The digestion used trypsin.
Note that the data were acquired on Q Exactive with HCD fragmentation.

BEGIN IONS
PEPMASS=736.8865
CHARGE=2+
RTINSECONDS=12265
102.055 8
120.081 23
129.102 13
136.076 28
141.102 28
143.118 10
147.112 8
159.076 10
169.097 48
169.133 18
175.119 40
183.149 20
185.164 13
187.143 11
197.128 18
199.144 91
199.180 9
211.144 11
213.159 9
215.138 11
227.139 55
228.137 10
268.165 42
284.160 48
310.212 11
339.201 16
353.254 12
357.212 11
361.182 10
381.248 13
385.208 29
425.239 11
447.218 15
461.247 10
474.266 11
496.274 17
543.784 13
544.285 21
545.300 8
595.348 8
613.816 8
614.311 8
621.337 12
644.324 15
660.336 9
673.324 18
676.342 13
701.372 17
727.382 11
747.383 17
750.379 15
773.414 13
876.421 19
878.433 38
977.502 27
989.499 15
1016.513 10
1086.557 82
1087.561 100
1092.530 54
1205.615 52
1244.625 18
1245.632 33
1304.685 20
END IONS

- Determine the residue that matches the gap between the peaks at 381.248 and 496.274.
  The separation is 115.026, consistent with aspartate (D) at residue mass 115.027.

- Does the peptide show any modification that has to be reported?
  No modification to report.

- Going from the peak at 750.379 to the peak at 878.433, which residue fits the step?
  The peaks are 128.054 apart, matching glutamine (Q) with residue mass 128.059.

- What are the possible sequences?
  APVLDVQEFLADR
Confidence: probable

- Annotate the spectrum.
  Imm-E 102.055; Imm-F 120.081; a(2) 141.102; b(2) 169.097; y(1) 175.119; b(3) 268.165; int(PVL) 310.212; a(4) 353.254; y(3) 361.182; b(4) 381.248; int(PVLD) 425.239; y(4) 474.266; b(5) 496.274; b(6) 595.348; y(5) 621.337; y(12)(2+) 701.372; y(6) 750.379; y(7) 878.433; y(8) 977.502; y(9) 1092.530; y(10) 1205.615; y(11) 1304.685

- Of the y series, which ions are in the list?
  y1, y3, y4, y5, y6, y7, y8, y9, y10, y11 and y12.

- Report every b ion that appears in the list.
  b2, b3, b4, b5 and b6.

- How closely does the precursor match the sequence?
  The calculated m/z is 736.8908, so the error is -5.9 ppm.

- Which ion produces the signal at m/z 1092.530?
  m/z 1092.530 is identified as y(9), representing the last 9 residues (DVQEFLADR), charge 1+.